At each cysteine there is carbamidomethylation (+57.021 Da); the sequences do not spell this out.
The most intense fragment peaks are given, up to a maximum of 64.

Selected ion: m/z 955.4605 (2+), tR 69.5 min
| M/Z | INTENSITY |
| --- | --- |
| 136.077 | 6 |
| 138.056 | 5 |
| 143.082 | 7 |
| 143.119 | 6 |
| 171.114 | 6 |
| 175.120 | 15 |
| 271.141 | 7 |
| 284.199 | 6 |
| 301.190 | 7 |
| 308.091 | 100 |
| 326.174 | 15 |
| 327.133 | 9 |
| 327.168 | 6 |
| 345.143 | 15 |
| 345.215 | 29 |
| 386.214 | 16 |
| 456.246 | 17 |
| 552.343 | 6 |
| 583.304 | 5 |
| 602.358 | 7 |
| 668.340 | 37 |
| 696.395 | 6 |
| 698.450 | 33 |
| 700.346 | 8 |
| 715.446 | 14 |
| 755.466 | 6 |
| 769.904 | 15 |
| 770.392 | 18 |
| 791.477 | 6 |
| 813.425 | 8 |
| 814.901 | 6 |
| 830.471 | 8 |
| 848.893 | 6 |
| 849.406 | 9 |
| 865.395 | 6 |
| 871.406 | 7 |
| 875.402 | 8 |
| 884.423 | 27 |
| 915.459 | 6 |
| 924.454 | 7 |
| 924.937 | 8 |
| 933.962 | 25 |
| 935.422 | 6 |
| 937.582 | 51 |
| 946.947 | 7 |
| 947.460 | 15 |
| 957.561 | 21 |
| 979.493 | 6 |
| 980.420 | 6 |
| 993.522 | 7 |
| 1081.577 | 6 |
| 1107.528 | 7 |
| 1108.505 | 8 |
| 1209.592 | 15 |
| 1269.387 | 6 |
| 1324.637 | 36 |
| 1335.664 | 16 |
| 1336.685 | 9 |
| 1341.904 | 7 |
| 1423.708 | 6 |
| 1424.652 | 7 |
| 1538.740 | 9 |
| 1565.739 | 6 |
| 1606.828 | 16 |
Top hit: (carb)-VAGTDVDESYDLKEPTK
Estimated confidence: very likely, 85%
Other contenders: none of these (long shot, 15%)
Modifications: carbamylation on the N-terminus
Elemental formula: C81H128N20O33
Precursor error: +5.9 ppm
Matched intensity: 28%
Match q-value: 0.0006
Measured neutral mass: 1908.906 Da
Residues whose order the peaks leave open: E8-S9, K13-E14, P15-K17
Fragment ions: y11 1324.637 | y3 345.215 | y16²⁺ 884.423 | y4-H2O 456.246 | y10 1209.592 | AGTD internal 345.143 | y6 715.446 | y13 1538.740 | y16-H2O²⁺ 875.402 | y7 830.471 | y7-NH3 813.425 | p-NH3²⁺ 946.947 | y8 993.522 | y5 602.358 | b1 143.082 | b3 271.141 | y15²⁺ 848.893 | y12 1423.708 | immonium Y 136.077

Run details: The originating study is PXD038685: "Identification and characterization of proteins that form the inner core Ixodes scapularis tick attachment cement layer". Organisms in this study: Ixodes scapularis and Oryctolagus cuniculus. The study identifies proteins forming the inner core layer of Ixodes scapularis attachment cement, aiming to find targets whose disruption would prevent tick feeding. Cement was isolated by laser-capture microdissection from cryosections of rabbit skin biopsies at sites where adult female ticks had been attached for 6 h or 24 h, and proteins were identified by LC-MS/MS, with unfed tick mouthparts used for comparison. Recorded for this sample: extract: urea protein extract, trypsin digest. Proteolysis was carried out with trypsin. Run on Q Exactive HF.